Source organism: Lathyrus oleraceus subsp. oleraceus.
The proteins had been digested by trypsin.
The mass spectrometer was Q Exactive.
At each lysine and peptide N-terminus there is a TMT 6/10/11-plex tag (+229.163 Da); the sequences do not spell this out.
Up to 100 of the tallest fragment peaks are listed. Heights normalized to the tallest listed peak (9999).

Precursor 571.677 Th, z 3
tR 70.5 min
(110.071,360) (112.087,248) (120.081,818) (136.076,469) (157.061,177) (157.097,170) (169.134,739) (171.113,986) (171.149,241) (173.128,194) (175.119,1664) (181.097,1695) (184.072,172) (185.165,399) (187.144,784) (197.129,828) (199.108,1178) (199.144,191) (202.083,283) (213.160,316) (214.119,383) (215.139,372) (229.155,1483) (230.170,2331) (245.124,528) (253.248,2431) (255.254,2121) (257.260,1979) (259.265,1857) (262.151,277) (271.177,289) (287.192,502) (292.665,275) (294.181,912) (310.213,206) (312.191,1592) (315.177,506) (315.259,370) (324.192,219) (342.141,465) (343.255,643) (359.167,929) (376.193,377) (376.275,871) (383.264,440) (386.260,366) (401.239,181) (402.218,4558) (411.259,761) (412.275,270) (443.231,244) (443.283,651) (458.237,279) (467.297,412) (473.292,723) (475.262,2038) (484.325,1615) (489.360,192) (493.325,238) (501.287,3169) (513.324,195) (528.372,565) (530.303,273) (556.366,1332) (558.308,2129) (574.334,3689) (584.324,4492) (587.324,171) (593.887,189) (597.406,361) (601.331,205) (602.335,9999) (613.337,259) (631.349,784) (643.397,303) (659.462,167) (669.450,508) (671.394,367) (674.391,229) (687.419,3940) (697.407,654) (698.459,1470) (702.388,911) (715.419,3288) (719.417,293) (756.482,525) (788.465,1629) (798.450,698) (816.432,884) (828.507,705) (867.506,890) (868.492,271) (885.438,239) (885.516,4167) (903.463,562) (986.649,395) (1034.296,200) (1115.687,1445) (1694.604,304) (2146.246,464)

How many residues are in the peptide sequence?
It contains 14 residues.

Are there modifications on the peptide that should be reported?
None.

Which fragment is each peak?
112.087 imm R-NH3
171.113 internal PT-CO
171.149 internal VV-CO
175.119 y1
181.097 internal PT-H2O
184.072 internal NS-H2O
185.165 internal LV-CO
187.144 internal TI-CO
197.129 internal TI-H2O
199.108 internal PT
199.144 internal VV
202.083 internal NS
213.160 internal LV
214.119 internal VN
215.139 internal TI
230.170 whole tag
245.124 y2-NH3
262.151 y2
287.192 b1
294.181 internal LPT-H2O
312.191 internal LPT
359.167 y3-NH3
376.193 y3
402.218 b2
411.259 internal PTLV
458.237 y4-NH3
473.292 a3
475.262 y4
501.287 b3
574.334 y5
584.324 b4-H2O
602.335 b4
687.419 y6
697.407 b5-H2O
715.419 b5
788.465 y7
828.507 b6
867.506 y8-H2O
868.492 y8-NH3
885.516 y8

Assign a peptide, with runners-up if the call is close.
GDVTILPTLVVNSR, 99%

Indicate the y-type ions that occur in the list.
y1, y2, y3, y4, y5, y6, y7 and y8.

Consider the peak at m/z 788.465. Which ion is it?
The annotation at m/z 788.465 is y7, which stands for the last 7 residues (TLVVNSR), charge 1+.